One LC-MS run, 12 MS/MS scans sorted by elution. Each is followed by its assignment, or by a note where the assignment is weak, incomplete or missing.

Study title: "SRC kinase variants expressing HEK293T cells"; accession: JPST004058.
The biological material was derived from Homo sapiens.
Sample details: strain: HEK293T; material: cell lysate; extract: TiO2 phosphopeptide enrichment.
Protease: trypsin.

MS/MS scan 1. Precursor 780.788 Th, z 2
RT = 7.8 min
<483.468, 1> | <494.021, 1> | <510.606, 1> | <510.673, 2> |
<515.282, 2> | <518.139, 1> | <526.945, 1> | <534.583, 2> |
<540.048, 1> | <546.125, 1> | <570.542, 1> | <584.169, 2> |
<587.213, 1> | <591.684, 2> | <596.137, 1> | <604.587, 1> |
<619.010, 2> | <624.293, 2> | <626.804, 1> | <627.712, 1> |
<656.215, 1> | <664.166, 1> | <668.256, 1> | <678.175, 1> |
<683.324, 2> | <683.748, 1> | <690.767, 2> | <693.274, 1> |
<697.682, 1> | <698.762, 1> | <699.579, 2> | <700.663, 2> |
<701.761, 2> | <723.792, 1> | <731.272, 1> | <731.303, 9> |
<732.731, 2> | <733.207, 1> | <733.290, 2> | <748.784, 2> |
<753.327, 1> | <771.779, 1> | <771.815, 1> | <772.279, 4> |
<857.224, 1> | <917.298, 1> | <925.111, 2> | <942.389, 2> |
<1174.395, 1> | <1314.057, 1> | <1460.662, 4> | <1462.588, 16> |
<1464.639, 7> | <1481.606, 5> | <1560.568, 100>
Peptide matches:
* S[+79.9663]RSES[+79.9663]ETSTM[+15.9949]AAK (10%)
* S[+79.9663]RSESET[+79.9663]STM[+15.9949]AAK (10%)
* S[+79.9663]RS[+79.9663]ESETSTM[+15.9949]AAK (5%)
* S[+79.9663]RSESETS[+79.9663]TM[+15.9949]AAK (5%)
Positional isomers that this scan does not fully resolve.
What each peak is, assuming the first:
  624.293 y6
  1174.395 b10-H3PO4
  748.784 p-CH4SO²⁺
  771.779 p-H2O²⁺
  772.279 p-NH3²⁺
  1560.568 p

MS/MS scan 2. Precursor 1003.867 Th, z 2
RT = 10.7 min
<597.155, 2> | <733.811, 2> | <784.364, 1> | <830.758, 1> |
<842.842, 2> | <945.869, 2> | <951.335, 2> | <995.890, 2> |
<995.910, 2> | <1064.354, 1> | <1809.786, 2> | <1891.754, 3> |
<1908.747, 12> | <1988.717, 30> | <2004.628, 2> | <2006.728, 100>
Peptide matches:
* EDT[+79.9663]DHEEKAS[+79.9663]NEDVTK (50%)
* EDT[+79.9663]DHEEKASNEDVT[+79.9663]K (5%)
Positional isomers that this scan does not fully resolve.
What each peak is, assuming the first:
  733.811 y12²⁺
  1064.354 b8
  830.758 b13²⁺
  2006.728 p

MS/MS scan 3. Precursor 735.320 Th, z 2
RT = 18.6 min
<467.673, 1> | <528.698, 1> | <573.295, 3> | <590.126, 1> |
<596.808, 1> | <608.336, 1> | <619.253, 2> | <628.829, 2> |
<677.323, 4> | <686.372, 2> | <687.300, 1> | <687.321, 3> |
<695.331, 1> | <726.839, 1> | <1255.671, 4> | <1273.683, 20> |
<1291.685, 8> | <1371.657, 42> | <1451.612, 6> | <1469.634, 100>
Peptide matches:
* RQSS[+79.9663]S[+79.9663]RFNLSK (15%)
* RQS[+79.9663]SS[+79.9663]RFNLSK (15%)
* RQS[+79.9663]S[+79.9663]SRFNLSK (15%)
* RQSS[+79.9663]SRFNLS[+79.9663]K (5%)
Positional isomers that this scan does not fully resolve.
What each peak is, assuming the first:
  608.336 y5
  1469.634 p

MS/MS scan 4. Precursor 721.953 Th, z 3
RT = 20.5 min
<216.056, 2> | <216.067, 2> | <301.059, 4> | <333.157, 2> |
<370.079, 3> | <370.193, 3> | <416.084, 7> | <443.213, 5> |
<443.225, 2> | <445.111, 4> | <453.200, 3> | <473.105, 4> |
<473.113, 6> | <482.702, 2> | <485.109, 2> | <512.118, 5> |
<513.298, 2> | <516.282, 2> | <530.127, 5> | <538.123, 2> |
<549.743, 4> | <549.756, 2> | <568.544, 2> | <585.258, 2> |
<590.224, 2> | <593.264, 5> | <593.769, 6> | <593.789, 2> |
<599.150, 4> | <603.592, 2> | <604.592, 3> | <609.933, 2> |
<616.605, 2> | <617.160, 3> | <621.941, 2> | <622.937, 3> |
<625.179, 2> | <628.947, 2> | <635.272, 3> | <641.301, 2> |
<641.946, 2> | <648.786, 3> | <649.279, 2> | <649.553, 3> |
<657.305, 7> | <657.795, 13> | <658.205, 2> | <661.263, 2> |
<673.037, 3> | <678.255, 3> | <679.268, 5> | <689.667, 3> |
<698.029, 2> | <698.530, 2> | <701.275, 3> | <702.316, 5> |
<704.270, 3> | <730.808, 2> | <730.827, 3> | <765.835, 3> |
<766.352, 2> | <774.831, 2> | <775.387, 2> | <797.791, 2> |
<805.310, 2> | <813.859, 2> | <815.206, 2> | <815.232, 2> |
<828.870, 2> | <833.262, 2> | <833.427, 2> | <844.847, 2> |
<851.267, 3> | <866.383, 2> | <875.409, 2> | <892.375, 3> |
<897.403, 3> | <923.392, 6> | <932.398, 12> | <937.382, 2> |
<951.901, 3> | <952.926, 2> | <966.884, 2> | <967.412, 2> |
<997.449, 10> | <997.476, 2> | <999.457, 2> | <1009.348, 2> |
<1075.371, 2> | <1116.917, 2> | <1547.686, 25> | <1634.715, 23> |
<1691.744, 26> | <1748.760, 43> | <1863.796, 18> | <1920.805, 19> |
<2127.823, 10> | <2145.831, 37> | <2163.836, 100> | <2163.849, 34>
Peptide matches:
* Y[+79.9663]GDGGSSFQSTTGHC[+57.0215]VHMR (99%)
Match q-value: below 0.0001
What each peak is:
  443.213 y3 +HMR
  702.316 y5 +C[+57.0215]V
  997.449 y8 +TGH
  549.756 y9²⁺ +T
  593.264 y10²⁺ +S
  657.305 y11²⁺ +Q
  730.827 y12²⁺ +F
  1547.686 y13 +S
  1634.715 y14 +S
  1691.744 y15 +G
  1748.760 y16 +G
  1863.796 y17 +D
  932.398 y17²⁺
  1920.805 y18 +G
  301.059 b2 +Y[+79.9663]G
  416.084 b3 +D
  473.105 b4 +G
  530.127 b5 +G
  617.160 b6 +S
  851.267 b8 +SF
  648.786 y11-NH3²⁺
  765.835 y13-NH3²⁺
  866.383 y16-NH3²⁺
  923.392 y17-H2O²⁺
  951.901 y18-H2O²⁺
  512.118 b5-H2O
  599.150 b6-H2O
  833.262 b8-H2O
  445.111 a4
  2163.836 p
  593.769 y10²⁺ isotope

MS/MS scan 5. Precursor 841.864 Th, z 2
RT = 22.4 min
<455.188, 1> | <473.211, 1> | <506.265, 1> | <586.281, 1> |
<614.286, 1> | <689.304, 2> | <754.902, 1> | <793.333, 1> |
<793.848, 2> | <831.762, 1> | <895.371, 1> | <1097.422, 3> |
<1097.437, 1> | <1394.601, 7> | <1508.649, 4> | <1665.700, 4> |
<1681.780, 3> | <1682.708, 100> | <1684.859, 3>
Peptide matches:
* SSNPSISDDSY[+79.9663]FRK (70%)
* SSNPSISDDS[+79.9663]YFRK (20%)
Positional isomers that this scan does not fully resolve.
What each peak is, assuming the first:
  895.371 y6
  1097.437 y8 +SD
  1394.601 y11 +PSI
  1508.649 y12 +N
  586.281 b6
  455.188 b5-H2O
  1682.708 p

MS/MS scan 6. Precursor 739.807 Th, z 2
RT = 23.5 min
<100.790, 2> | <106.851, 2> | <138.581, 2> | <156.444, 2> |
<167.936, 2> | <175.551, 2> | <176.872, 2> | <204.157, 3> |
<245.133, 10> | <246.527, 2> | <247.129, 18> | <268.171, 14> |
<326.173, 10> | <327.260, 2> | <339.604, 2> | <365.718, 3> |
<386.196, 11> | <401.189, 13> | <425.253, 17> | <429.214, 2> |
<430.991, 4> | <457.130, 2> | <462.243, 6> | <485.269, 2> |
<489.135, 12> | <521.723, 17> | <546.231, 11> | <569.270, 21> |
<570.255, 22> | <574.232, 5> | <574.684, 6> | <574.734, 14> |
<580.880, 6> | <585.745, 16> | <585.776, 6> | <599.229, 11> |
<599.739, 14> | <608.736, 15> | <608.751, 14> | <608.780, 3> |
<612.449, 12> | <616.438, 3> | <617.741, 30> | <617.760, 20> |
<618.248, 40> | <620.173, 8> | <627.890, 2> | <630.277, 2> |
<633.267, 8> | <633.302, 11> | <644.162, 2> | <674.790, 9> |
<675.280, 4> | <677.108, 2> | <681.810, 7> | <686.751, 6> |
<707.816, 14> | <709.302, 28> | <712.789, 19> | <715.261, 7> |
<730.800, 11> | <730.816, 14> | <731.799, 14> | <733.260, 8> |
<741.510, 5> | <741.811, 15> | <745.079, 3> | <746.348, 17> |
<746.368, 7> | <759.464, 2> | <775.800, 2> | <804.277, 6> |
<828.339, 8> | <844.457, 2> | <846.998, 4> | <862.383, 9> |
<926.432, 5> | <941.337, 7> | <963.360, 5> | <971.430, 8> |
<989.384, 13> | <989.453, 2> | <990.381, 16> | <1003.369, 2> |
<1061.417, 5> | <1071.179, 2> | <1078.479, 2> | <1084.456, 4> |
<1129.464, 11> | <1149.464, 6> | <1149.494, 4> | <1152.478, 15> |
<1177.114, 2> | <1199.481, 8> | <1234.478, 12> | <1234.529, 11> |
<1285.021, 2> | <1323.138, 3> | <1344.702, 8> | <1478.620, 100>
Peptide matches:
* MLSSAY[+79.9663]ISDHM[+15.9949]K (99%)
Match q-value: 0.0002
What each peak is:
  546.231 y4
  633.267 y5 +S
  746.348 y6 +I
  989.384 y7 +Y[+79.9663]
  574.232 y9²⁺ +SA
  1234.478 y10 +S
  617.741 y10²⁺
  245.133 b2 +ML
  733.260 b6
  569.270 y5-CH4SO
  585.745 y10-CH4SO²⁺
  608.736 y10-H2O²⁺
  401.189 b4-H2O
  715.261 b6-H2O
  828.339 b7-H2O
  730.800 p-H2O²⁺
  618.248 y10²⁺ isotope

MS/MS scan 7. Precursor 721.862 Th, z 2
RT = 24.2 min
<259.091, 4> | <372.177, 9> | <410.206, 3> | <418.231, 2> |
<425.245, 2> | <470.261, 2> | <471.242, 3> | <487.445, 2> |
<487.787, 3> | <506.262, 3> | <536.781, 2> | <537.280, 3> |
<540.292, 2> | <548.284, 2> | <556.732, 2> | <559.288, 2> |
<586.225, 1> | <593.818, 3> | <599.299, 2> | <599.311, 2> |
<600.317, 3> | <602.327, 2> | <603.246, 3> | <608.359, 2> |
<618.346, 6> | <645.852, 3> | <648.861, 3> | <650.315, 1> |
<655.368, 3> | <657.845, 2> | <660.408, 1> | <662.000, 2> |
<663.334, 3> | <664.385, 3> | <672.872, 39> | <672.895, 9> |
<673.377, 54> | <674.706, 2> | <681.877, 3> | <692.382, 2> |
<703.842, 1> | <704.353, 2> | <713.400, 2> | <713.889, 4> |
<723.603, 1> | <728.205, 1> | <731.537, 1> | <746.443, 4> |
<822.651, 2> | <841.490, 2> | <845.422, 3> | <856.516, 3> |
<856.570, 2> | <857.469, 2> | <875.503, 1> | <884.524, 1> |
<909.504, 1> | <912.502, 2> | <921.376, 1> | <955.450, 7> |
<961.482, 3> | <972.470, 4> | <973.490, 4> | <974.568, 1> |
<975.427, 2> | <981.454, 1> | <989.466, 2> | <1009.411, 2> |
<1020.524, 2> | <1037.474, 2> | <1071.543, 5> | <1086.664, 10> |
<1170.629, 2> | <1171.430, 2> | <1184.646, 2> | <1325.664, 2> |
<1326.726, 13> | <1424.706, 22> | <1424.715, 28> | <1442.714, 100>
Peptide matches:
* EELVQKLS[+79.9663]STTK (70%)
* EELVQKLSS[+79.9663]TTK (15%)
* EELVQKLSST[+79.9663]TK (5%)
* EELVQKLSSTT[+79.9663]K (5%)
Positional isomers that this scan does not fully resolve.
What each peak is, assuming the first:
  603.246 y5
  972.470 y8 +QKL
  1071.543 y9 +V
  1184.646 y10 +L
  259.091 b2 +EE
  372.177 b3 +L
  471.242 b4 +V
  599.299 b5 +Q
  418.231 y4-H2O
  618.346 y6-H3PO4
  746.443 y7-H3PO4
  955.450 y8-NH3
  1086.664 y10-H3PO4
  608.359 y11-H3PO4²⁺
  909.504 b8-H3PO4
  989.466 b8-H2O
  672.872 p-H3PO4²⁺
  1442.714 p
  470.261 int. ELVQ
  673.377 p-H3PO4²⁺ isotope

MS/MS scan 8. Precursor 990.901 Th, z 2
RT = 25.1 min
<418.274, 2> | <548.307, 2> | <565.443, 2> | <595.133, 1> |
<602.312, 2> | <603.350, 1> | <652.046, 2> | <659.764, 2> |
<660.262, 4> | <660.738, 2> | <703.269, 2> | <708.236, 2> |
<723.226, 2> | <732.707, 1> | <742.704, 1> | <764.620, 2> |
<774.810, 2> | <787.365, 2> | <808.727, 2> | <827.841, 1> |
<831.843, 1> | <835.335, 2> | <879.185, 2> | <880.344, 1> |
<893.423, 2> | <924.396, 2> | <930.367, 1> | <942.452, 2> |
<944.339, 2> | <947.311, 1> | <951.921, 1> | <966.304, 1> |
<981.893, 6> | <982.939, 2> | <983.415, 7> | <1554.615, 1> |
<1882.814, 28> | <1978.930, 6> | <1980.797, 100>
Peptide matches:
* TTKS[+79.9663]PSDSGYS[+79.9663]YETIGK (10%)
* TTKSPSDS[+79.9663]GYS[+79.9663]YETIGK (10%)
* TTKSPSDS[+79.9663]GY[+79.9663]SYETIGK (5%)
Positional isomers that this scan does not fully resolve.
What each peak is, assuming the first:
  418.274 y4
  942.452 y8-H3PO4
  880.344 b15-H2O²⁺
  981.893 p-H2O²⁺
  1980.797 p

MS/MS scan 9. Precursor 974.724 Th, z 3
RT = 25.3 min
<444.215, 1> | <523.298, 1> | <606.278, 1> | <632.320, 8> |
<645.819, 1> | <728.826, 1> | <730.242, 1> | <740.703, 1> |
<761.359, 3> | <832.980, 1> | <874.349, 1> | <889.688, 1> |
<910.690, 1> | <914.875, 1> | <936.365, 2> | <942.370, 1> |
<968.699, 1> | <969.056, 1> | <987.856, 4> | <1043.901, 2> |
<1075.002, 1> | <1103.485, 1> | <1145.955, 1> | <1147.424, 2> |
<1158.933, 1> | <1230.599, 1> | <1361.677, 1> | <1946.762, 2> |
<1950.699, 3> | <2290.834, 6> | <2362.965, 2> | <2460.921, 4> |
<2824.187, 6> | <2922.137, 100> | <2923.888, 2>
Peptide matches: unknown

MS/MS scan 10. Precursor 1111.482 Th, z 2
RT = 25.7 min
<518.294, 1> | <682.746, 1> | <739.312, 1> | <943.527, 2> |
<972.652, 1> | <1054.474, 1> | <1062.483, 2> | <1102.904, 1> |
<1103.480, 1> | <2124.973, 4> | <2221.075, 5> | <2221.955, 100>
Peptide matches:
* S[+79.9663]RTSVQT[+79.9663]EDDQLIAGQSAR (20%)
* SRTS[+79.9663]VQT[+79.9663]EDDQLIAGQSAR (15%)
* SRT[+79.9663]SVQT[+79.9663]EDDQLIAGQSAR (5%)
Positional isomers that this scan does not fully resolve.
What each peak is, assuming the first:
  943.527 y9
  739.312 b6
  1062.483 p-H3PO4²⁺
  2221.955 p

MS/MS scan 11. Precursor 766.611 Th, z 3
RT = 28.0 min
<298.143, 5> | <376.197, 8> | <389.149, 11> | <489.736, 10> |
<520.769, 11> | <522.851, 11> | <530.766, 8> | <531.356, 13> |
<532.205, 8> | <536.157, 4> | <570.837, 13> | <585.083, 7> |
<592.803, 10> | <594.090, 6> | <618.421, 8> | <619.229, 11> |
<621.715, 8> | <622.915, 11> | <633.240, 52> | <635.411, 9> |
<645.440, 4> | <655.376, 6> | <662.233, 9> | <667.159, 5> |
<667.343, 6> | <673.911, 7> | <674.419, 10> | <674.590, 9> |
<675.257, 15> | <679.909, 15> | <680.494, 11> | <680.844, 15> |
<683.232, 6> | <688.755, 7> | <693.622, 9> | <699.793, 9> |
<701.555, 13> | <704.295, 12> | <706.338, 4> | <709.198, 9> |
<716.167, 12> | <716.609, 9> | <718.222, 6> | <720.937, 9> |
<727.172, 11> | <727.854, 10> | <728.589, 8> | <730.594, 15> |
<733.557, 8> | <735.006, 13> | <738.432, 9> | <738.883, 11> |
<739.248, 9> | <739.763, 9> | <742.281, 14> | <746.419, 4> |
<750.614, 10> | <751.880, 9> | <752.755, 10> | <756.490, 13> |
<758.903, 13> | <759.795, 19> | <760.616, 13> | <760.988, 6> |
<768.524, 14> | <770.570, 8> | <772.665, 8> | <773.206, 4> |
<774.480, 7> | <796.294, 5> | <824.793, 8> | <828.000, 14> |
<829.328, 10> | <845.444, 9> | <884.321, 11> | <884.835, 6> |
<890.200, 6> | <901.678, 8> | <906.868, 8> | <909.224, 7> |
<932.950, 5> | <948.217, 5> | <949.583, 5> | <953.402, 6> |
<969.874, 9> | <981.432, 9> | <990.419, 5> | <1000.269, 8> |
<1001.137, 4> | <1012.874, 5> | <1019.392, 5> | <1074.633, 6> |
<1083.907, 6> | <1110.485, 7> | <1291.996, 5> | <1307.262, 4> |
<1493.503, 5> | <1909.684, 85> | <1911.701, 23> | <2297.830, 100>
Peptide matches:
* MEQPFYHDDSY[+79.9663]TATGY[+79.9663]GR (55%)
* MEQPFY[+79.9663]HDDSYTATGY[+79.9663]GR (30%)
Positional isomers that this scan does not fully resolve.
What each peak is, assuming the first:
  633.240 y5
  683.232 y11²⁺
  1909.684 y15
  1019.392 y16²⁺ +Q
  1083.907 y17²⁺ +E
  389.149 b3 +MEQ
  1493.503 b11
  824.793 b13-NH3²⁺
  760.616 p-H2O³⁺
  2297.830 p

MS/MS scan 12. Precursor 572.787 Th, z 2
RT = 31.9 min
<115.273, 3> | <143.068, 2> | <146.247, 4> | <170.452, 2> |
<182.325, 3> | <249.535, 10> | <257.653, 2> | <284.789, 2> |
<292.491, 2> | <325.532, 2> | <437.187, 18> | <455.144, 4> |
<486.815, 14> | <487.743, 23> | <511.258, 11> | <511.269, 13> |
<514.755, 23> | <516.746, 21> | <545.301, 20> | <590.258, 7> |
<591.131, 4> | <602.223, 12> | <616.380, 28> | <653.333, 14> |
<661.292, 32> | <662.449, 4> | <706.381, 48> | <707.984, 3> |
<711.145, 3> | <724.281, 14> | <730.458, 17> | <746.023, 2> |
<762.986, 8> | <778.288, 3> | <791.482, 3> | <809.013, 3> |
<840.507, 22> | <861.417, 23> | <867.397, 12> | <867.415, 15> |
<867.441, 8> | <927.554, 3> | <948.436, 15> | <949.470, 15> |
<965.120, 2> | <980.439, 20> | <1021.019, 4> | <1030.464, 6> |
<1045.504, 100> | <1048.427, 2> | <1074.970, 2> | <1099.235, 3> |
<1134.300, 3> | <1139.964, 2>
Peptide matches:
* VPSSLAY[+79.9663]SLK (99%)
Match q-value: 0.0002
What each peak is:
  590.258 y4
  661.292 y5 +A
  861.417 y7 +SL
  948.436 y8 +S
  1045.504 y9 +P
  980.439 b9-H2O